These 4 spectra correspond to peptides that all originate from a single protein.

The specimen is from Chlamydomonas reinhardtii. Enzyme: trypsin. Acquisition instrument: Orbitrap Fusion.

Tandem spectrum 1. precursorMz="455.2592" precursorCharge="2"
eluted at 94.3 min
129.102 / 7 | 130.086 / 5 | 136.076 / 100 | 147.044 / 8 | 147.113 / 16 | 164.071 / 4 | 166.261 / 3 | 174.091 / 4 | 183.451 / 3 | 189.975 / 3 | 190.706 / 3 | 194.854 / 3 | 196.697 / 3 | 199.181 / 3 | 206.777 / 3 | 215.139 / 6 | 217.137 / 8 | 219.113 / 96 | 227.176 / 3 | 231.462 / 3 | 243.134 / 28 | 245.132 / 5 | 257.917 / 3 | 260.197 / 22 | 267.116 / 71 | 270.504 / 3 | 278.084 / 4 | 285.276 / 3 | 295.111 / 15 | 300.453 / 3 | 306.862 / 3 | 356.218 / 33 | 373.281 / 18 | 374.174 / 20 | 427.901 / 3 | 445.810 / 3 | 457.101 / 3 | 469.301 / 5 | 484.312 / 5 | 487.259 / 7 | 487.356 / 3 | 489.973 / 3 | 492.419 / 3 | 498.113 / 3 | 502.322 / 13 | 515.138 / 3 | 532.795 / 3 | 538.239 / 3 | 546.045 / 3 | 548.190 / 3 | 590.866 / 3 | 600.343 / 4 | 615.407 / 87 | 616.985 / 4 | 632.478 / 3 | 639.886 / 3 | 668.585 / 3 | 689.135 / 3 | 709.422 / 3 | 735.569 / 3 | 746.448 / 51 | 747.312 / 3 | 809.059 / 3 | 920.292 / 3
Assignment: YMLELLK (secure)
Assigned peaks:
129.102	y1-18
130.086	y1-17
136.076	immonium Y
147.113	y1
199.181	internal LL-28
215.139	internal LE-28
217.137	internal ML-28
227.176	internal LL
243.134	internal LE
245.132	internal ML
260.197	y2
267.116	a2
295.111	b2
356.218	internal LEL
373.281	y3
374.174	internal MLE
469.301	internal LELL
484.312	y4-18
487.259	internal MLEL
502.322	y4
615.407	y5
746.448	y6

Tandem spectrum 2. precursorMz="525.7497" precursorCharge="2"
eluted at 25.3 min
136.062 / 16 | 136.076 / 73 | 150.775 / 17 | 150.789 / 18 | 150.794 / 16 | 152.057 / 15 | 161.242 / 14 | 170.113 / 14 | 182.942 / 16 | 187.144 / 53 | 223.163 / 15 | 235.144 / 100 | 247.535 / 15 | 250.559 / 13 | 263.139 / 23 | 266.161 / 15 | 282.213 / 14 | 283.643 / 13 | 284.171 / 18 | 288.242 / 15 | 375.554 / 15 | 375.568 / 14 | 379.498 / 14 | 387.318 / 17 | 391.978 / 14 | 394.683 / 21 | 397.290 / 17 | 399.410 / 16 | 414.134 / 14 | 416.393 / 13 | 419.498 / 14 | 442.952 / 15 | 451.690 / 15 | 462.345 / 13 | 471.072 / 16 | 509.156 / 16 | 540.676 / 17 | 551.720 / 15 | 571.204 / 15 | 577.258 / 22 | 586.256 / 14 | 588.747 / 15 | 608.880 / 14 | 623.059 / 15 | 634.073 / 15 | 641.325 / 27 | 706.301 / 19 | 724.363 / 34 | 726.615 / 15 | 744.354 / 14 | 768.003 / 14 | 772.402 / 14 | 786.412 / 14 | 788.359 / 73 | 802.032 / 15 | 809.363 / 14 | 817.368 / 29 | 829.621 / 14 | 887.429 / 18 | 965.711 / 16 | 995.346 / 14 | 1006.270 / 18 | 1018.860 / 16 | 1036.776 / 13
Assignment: YVM(ox)EDIHK (secure)
Assigned peaks:
136.076	immonium Y
235.144	a2
263.139	b2
266.161	y2-18
284.171	y2
394.683	y6^2
641.325	y5
724.363	y6-64
788.359	y6
887.429	y7

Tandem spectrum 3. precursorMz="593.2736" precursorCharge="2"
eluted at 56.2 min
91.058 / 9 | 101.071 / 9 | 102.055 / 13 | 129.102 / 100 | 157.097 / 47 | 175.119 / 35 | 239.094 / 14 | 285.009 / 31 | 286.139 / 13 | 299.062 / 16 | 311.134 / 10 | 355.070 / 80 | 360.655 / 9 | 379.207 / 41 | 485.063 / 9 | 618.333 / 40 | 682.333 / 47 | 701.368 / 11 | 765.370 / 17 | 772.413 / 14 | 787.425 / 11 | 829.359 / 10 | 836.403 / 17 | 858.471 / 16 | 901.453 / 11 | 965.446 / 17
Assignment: GVEAM(ox)GM(ox)VGFR (secure)
Assigned peaks:
102.055	immonium E
129.102	a2
157.097	b2
175.119	y1
286.139	b3
379.207	y3
618.333	y6-64
682.333	y6
765.370	y7-64
836.403	y8-64
965.446	y9-64

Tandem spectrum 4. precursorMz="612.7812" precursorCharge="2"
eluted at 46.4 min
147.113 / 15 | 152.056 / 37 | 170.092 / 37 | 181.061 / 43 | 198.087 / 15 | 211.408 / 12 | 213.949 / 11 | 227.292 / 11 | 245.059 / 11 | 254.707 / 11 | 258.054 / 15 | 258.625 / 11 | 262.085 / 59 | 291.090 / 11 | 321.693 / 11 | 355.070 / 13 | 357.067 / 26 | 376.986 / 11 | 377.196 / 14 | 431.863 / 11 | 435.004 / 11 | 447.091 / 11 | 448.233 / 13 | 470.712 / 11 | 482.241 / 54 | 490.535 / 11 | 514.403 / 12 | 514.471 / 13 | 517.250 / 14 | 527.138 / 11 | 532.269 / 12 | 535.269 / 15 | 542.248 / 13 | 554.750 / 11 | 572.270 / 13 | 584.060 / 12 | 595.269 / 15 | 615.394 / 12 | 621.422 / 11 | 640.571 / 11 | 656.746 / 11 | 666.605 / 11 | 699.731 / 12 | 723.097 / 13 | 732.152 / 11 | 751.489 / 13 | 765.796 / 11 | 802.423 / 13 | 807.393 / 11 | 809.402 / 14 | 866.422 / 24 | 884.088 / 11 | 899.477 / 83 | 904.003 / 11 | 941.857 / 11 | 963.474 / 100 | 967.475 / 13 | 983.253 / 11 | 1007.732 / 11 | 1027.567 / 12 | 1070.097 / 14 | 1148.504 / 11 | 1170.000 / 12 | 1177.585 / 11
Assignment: NM(ox)PGTLM(ox)AMAR (secure)
Assigned peaks:
198.087	b2-64
245.059	b2-17
262.085	b2
377.196	y3
448.233	y4
482.241	y9^2
595.269	y5
802.423	y8-64
809.402	y7
866.422	y8
899.477	y9-64
963.474	y9

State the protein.
dihydroxy-acid dehydratase (CHLRE_03g206600v5, A8IX80).

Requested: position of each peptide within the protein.
GVEAMGMVGFR (108-118), NMPGTLMAMAR (170-180), YMLELLK (284-290), YVMEDIHK (359-366).

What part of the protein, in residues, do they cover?
37 of 604 amino acid residues (6%).